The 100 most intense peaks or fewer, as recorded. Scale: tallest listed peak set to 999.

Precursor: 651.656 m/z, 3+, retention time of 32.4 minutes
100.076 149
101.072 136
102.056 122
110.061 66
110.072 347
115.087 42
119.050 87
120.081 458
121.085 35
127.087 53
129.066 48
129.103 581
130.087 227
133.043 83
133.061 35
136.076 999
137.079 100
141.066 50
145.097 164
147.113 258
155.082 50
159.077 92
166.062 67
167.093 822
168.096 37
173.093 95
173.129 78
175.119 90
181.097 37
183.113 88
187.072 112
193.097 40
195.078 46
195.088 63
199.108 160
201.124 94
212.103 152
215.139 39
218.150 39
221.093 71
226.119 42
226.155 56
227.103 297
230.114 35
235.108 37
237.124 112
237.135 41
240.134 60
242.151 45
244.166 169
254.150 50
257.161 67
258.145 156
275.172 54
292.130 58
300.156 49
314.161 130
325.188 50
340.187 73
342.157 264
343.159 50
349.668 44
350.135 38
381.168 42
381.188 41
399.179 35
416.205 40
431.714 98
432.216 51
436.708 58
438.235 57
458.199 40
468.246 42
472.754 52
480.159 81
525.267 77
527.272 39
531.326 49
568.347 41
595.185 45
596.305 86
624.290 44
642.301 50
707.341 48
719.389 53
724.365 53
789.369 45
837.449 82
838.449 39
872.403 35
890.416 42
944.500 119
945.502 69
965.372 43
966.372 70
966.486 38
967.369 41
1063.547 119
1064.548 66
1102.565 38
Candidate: [+57.0215]-HFGKDFTPELQASYQK
Estimated confidence: 0.55
Could also be: H[+57.0215]FGKDFTPELQASYQK (prob. 0.35)
These differ only in where the modification sits.
Protein match: Hemoglobin subunit beta (HBB, P02062); Position in protein: 117-132; Organism: Equus caballus
Fragment ions (best match): Imm-Q 101.07, Imm-E 102.06, Imm-H 110.07, Imm-F 120.08, Imm-F isotope 121.09, y1-H2O 129.10, y1-NH3 130.09, Imm-Y 136.08, Imm-Y isotope 137.08, AS-H2O internal 141.07, y1 147.11, AS internal 159.08, a1 167.09, a1 isotope 168.10, TP-H2O internal 181.10, b1 195.09, TP internal 199.11, PE internal 227.10, LQ internal 242.15, y2-H2O 257.16, y2-NH3 258.15, y2 275.17, YQ internal 292.13, a2 314.16, PEL internal 340.19, b2 342.16, b2 isotope 343.16, b3-H2O 381.17, b3 399.18, b7-H2O++ 436.71, y3 438.24, PELQ internal 468.25, y4 525.27, b4 527.27, y5 596.31, b5-H2O 624.29, b5 642.30, y6-NH3 707.34, y6 724.37, b6 789.37, y7 837.45, y7 isotope 838.45, b7-H2O 872.40, b7 890.42, y8 966.49, y9 1063.55, y9 isotope 1064.55

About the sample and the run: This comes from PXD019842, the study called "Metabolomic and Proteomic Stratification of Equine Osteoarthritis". Sample organism: Equus caballus. Conditions of this sample: material: synovial fluid; extract: native (no depletion). Digested with trypsin. Instrument | Q Exactive.